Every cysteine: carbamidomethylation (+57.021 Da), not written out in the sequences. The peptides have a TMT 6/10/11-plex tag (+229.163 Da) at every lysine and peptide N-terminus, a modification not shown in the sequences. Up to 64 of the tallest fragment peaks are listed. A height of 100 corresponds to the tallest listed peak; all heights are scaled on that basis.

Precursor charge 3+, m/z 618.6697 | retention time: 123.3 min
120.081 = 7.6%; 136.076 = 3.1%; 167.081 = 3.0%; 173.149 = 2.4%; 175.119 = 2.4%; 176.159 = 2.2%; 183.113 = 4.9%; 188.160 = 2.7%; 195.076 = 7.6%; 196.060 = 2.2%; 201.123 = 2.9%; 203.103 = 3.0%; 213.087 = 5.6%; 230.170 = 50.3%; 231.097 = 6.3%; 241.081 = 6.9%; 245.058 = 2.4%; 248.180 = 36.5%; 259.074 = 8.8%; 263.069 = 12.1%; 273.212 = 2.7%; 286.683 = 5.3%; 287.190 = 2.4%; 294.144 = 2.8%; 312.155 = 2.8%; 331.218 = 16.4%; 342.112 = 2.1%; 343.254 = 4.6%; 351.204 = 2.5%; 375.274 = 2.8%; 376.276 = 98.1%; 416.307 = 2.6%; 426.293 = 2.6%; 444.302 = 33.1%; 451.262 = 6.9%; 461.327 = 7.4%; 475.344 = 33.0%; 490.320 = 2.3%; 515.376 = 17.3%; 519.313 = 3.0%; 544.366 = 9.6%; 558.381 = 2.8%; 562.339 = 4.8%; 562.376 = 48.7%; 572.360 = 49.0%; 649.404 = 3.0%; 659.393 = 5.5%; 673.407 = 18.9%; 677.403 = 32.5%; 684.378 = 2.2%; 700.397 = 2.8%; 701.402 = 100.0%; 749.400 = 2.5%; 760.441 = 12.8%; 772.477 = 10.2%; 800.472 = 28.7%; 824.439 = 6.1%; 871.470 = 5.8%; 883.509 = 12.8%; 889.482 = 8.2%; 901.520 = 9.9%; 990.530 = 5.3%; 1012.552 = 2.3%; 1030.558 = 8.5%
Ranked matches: {"TLQEVTEM(+15.99)DSVK": "99%"}
Mods: oxidation on M8 | Elemental formula: C73[13C]8H138N16[15N]2O28S | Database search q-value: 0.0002 | Protein match: Epiplakin (EPPK1, P58107)
Annotated peaks: 183.113 (internal VT-H2O) | 201.123 (internal VT) | 203.103 (internal TE-CO) | 213.087 (internal TE-H2O) | 230.170 (intact tag) | 231.097 (internal TE) | 263.069 (internal M(+15.99)D) | 331.218 (b1+) | 376.276 (y1+) | 416.307 (a2+) | 426.293 (b2-H2O+) | 444.302 (b2+) | 475.344 (y2+) | 544.366 (a3+) | 562.376 (y3+) | 572.360 (b3+) | 659.393 (y4-H2O+) | 673.407 (a4+) | 677.403 (y4+) | 684.378 (b4-NH3+) | 701.402 (b4+) | 760.441 (y5-CH4SO+) | 772.477 (a5+) | 800.472 (b5+) | 824.439 (y5+) | 883.509 (b6-H2O+) | 889.482 (y6-CH4SO+) | 901.520 (b6+) | 990.530 (y7-CH4SO+) | 1012.552 (b7-H2O+) | 1030.558 (b7+)

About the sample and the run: Species sampled: Homo sapiens. Recorded for this sample: material: lung tissue; clinical group: never-smoker lung adenocarcinoma without EGFR or ALK alteration; extract: tryptic peptides, high-pH reversed-phase fraction, global proteome; fraction: 3. Digestion was done with trypsin. Note that the data were acquired on Q Exactive with HCD fragmentation.